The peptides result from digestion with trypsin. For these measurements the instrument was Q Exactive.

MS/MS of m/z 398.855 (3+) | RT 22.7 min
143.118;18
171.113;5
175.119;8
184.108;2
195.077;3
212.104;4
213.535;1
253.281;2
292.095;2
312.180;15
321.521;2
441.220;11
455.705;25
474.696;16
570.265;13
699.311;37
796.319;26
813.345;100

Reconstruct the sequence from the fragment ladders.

From precursor m/z 398.855 and charge 3+, the neutral mass comes to 1193.543 Da.

y series, C-terminal residue first, counted from water plus a proton (19.018):
y1 175.119: +156.101 = R
y2 312.180: +137.061 = H
y3 441.220: +129.040 = E
y4 570.265: +129.045 = E
y5 699.311: +129.046 = E
y6 813.345: +114.034 = N
From: last y ion; to: whole peptide (MH+); difference: 381.21 = an open gap

These singly charged ions give only part of the sequence: [381.21]NEEEHR.

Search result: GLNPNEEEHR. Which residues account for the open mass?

381.21 Da is GLNP, whose residues add up to 381.201.
The peptide's calculated mass is 1193.543 Da.

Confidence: confident
Identified fragments:
143.118  a2
171.113  b2
175.119  y1
184.108  int NP-28
212.104  int NP
312.180  y2
441.220  y3
455.705  y7(2+)
570.265  y4
699.311  y5
796.319  y6-17
813.345  y6